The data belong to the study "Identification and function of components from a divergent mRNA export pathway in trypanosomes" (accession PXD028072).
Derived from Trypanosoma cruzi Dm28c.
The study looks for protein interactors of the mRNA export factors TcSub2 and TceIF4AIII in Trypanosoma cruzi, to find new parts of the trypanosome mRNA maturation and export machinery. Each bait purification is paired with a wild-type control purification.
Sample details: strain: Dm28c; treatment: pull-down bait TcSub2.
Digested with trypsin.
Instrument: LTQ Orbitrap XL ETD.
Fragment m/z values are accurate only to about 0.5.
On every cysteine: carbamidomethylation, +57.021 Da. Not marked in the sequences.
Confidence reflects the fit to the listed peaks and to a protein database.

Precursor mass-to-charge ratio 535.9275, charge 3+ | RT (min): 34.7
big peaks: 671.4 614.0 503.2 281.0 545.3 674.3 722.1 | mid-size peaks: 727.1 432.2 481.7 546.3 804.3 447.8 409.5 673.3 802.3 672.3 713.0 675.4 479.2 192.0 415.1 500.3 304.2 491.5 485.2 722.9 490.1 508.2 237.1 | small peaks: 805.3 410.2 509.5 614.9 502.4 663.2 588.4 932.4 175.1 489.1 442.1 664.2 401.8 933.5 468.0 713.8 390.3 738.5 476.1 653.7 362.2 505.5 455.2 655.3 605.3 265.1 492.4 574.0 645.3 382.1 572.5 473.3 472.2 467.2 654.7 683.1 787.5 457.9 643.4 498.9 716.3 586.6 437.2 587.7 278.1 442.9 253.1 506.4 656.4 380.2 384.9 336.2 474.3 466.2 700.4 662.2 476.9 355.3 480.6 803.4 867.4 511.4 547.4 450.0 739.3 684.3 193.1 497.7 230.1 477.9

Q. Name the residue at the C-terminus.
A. Arginine [R].

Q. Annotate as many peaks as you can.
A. [(175.1, "y1"), (237.1, "a2"), (265.1, "b2"), (304.2, "y2"), (380.2, "b3"), (432.2, "y3"), (481.7, "y12 3+"), (545.3, "y4"), (546.3, "y4 13C"), (614.0, "y10 2+"), (671.4, "y11 2+"), (673.3, "b6"), (674.3, "y5"), (675.4, "y5 13C"), (713.0, "y12-H2O 2+"), (722.1, "y12 2+"), (802.3, "y6"), (803.4, "y6 13C"), (804.3, "b7"), (805.3, "b7 13C"), (932.4, "b8")]

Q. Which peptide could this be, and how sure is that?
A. YTDHGVMKELQER
Estimated probability: 99%

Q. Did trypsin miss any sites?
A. The chain stayed uncut after K8, which makes 1.